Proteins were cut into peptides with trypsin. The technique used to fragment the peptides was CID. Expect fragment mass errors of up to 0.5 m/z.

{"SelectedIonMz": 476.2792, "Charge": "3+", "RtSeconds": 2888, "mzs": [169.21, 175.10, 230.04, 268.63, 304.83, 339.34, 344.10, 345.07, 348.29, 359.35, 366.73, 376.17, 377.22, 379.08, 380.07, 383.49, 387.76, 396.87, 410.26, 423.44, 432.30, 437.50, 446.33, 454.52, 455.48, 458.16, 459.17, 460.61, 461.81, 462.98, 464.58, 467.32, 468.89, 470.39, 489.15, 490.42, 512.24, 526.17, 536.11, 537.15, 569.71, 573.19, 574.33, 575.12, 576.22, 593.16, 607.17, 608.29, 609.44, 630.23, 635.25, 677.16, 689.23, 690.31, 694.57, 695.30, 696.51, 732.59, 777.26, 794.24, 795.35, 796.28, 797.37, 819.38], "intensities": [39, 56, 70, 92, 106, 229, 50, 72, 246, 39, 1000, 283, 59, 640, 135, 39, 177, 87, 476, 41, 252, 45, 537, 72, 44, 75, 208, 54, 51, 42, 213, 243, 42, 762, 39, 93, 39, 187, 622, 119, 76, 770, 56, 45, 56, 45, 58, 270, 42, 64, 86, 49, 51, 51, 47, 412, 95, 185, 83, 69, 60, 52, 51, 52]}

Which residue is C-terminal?
Lysine, K.

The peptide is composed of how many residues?
Length: 8 residues.

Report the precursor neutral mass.
With 1.00728 as the proton mass, (m/z − 1.00728) × 3 = 1425.816 Da.

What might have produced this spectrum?
(+229.16)-HLQSPVC(+57.02)K(+229.16) (95%)

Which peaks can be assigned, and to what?
376.17 → y1
536.11 → y2
268.63 → y2 2+
635.25 → y3
366.73 → y4 2+
819.38 → y5
410.26 → y5 2+
608.29 → b3
304.83 → b3 2+
695.30 → b4
348.29 → b4 2+
396.87 → b5 2+
446.33 → b6 2+
526.17 → b7 2+
387.76 → b5-H2O 2+
470.39 → precursor-H2O 3+
377.22 → y1 13C
537.15 → y2 13C
609.44 → b3 13C

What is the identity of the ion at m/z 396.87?
The peak at m/z 396.87 is assigned to b5 2+, which represents the first 5 residues (HLQSP), charge 2+.